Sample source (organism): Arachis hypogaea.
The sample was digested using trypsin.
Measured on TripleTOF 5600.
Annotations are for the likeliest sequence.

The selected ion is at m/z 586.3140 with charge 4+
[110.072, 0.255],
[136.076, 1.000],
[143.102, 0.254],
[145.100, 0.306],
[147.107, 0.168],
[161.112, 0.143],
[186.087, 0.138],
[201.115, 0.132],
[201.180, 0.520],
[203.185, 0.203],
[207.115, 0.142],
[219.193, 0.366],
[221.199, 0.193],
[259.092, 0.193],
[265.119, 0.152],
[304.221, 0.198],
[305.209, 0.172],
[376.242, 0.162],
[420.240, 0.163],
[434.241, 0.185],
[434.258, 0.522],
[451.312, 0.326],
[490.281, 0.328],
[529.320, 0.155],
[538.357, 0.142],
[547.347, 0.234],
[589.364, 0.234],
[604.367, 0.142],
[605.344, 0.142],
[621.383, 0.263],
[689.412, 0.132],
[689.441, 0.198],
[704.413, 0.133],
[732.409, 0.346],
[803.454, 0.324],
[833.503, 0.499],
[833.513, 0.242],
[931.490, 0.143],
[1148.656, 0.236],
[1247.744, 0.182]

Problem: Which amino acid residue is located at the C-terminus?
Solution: The residue is arginine (R).

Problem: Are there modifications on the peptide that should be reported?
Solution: Yes, it is modified: an iTRAQ 8-plex tag on the N-terminus and an iTRAQ 8-plex tag on K14.

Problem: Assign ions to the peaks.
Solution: y2 2+ (304.221), y4 (833.513), y7 (1148.656), y8 (1247.744), b1 (434.258), b2 (547.347), b3 (604.367), b4 (732.409), b5 (803.454), y5-NH3 (931.490), b2-H2O (529.320), Imm-Y (136.076)

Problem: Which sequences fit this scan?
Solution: [iTRAQ8plex]-ELGQAYEVLSDPEK[iTRAQ8plex]R
Confidence: near certain, 99%
Alternatives: n/a